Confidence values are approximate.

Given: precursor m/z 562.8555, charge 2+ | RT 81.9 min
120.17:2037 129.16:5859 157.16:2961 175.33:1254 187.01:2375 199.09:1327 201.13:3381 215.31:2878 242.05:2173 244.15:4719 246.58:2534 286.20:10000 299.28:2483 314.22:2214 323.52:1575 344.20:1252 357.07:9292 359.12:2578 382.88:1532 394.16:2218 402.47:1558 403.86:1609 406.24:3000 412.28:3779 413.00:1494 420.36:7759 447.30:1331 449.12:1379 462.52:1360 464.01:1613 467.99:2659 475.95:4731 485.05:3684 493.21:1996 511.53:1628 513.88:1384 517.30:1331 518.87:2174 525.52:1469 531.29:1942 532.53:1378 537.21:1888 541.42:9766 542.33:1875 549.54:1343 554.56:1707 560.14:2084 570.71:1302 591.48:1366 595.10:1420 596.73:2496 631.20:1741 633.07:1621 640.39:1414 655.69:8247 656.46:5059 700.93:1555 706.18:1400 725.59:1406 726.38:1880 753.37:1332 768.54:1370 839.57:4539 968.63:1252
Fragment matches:
244.15 → y2 +PK
655.69 → y6
839.57 → y8 +AL
420.36 → y8^2
968.63 → y9 +E
157.16 → b1 +[+43.0058]-L
286.20 → b2 +E
640.39 → b6
129.16 → a1
357.07 → b3 or y3
485.05 → y9^2 or y4
768.54 → y7 or b7
Putative IDs:
- [+43.0058]-LEALGLKLPK - 85%
PTMs: carbamylation on the N-terminus
Formula: C52H93N13O14
Precursor error: -0.0 ppm
Explained intensity: 36%
From protein: Endoribonuclease L-PSP (BK022_25960, A0A1S1P1T9)
Protein positions: 8-17
Species: Methylorubrum extorquens
Measured neutral mass: 1123.696 Da
Residues whose order the peaks leave open: A3-L4, G5-L6, K7-L8, P9-K10

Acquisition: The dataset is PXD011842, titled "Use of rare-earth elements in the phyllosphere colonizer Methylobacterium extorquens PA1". The sample was taken from Methylorubrum extorquens PA1. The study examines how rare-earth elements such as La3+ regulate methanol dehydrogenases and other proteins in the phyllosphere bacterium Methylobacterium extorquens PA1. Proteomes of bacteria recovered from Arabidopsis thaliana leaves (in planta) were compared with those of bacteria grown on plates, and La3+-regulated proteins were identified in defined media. Digestion protease: trypsin. MS instrument: Orbitrap Fusion | fragmentation: HCD. Fragments were measured at unit resolution, so match them within 0.5 m/z.